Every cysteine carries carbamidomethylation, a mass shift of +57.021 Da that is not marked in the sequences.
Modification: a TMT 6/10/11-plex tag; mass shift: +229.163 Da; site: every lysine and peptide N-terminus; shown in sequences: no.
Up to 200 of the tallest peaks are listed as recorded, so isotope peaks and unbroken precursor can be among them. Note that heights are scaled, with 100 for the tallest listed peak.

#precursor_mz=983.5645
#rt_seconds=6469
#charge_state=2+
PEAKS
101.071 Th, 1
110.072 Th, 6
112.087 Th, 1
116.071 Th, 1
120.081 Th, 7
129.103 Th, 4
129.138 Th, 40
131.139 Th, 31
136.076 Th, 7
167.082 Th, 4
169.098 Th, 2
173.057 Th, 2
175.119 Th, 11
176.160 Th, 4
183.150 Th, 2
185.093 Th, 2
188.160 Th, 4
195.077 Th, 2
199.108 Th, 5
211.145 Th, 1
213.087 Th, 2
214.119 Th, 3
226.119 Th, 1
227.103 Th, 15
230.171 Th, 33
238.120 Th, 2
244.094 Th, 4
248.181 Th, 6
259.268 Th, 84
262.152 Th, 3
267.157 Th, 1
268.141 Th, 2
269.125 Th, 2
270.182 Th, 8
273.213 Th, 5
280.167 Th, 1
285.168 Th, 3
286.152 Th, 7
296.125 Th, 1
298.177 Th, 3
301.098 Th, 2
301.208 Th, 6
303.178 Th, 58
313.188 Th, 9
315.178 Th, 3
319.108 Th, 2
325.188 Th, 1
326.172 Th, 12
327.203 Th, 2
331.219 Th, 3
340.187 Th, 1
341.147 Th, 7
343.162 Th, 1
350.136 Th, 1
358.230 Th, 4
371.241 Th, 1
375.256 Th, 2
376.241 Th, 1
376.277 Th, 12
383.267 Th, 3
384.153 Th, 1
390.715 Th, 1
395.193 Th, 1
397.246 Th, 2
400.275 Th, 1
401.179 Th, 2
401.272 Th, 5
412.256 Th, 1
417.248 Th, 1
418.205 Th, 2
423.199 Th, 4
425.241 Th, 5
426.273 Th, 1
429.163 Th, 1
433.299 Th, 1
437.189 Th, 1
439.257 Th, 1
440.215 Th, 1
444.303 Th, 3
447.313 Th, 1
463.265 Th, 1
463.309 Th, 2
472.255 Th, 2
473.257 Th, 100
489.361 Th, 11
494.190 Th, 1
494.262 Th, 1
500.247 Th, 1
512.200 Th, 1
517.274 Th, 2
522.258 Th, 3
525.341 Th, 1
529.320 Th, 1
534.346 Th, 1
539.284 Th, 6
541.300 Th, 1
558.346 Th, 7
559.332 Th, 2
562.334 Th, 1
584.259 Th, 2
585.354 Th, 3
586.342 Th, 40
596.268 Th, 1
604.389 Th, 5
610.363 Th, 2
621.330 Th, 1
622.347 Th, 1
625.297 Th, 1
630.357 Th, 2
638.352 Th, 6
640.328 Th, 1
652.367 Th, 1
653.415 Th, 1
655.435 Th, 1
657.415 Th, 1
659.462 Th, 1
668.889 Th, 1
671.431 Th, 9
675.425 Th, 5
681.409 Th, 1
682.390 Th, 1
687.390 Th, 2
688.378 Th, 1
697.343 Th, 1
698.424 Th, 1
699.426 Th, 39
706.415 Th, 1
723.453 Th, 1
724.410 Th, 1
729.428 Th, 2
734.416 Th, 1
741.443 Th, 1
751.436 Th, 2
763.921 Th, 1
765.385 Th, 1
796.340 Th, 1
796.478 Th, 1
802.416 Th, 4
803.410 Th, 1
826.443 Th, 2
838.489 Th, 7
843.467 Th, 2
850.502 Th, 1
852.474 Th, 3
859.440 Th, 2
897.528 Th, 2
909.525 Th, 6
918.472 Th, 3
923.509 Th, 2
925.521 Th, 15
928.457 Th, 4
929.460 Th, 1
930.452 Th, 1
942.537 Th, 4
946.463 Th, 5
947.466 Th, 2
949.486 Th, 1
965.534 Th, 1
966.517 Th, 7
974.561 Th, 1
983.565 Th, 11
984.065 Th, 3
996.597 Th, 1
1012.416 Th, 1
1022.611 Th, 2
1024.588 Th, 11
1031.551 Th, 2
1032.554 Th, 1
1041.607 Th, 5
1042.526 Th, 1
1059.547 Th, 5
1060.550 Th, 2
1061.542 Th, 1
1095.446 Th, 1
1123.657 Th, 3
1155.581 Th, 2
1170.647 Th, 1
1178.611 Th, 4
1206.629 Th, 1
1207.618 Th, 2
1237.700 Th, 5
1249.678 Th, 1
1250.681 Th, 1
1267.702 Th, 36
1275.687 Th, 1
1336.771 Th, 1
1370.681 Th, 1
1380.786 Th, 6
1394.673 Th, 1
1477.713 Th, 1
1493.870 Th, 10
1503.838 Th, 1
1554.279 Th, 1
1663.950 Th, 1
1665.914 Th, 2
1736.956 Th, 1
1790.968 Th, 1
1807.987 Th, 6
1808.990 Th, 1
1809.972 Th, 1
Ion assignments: y1 175.119 | y2 303.178 | y3 418.205 | y4 517.274 | y5 630.357 | y6 729.428 | y7 843.467 | y8 942.537 | y9 1041.607 | y10 1170.647 | y11 1267.702 | y12 1380.786 | y13 1493.870 | y15 1665.914 | b1 301.208 | b2 358.230 | b3 473.257 | b4 586.342 | b5 699.426 | b6 796.478 | b7 925.521 | b8 1024.588 | b9 1123.657 | b10 1237.700 | b11 1336.771 | b14 1663.950 | y2-H2O 285.168 | y2-NH3 286.152 | y3-NH3 401.179 | y4-NH3 500.247 | y7-NH3 826.443 | y12-NH3^2 682.390 | b5-H2O 681.409 | a1 273.213 | a4 558.346 | a5 671.431 | a7 897.528 | a8 996.597 | p-H2O^2 974.561 | p^2 983.565 | internal-GD 173.057 | internal-IP-CO 183.150 | internal-PE-CO 199.108 | internal-IP 211.145 | internal-VN 214.119 | internal-PE 227.103 | internal-DQ 244.094 | internal-VVN 313.188 | internal-PEV 326.172 | internal-NVL 327.203 | internal-IPE 340.187 | internal-VDQ 343.162 | internal-VVNV 412.256 | internal-PEVV 425.241 | internal-VNVL 426.273 | internal-DIIP 439.257 | internal-PEVVN 539.284 | internal-PEVVNV 638.352 | Q immonium 101.071 | R-NH3 immonium 112.087 | cleaved tag 230.171 | reporter 129.138 | reporter 131.139 | p^2 M+1 984.065
Leading candidate: AGDIIPEVVNVLVDQR
Estimated confidence: 99%
Modifications: only the fixed ones | Elemental formula: C84[13C]4H149N22[15N]O27 | Precursor error: +2.4 ppm | Bonds covered: 15 of 15 | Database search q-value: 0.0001 | From protein: DNA ligase (ligA, O31498) | Position in protein: 376-391 | Neutral mass: 1965.114 Da | Residues the ladder does not order: none

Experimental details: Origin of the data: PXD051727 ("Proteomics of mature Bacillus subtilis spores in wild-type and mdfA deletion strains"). The sample was prepared from Bacillus subtilis PY79. Spores lysed in 8 M urea, reduced with TCEP, alkylated with chloroacetamide, digested with LysC and trypsin, C18 desalted, TMT10plex labelled, high-pH reversed-phase fractionated into 8 fractions; nano-UPLC C18 with Orbitrap Fusion Lumos HCD data-dependent acquisition. Sample details: strain: PY79; material: mature spores; extract: high pH reversed-phase peptide fraction; fraction: 4. Digestion protease: trypsin.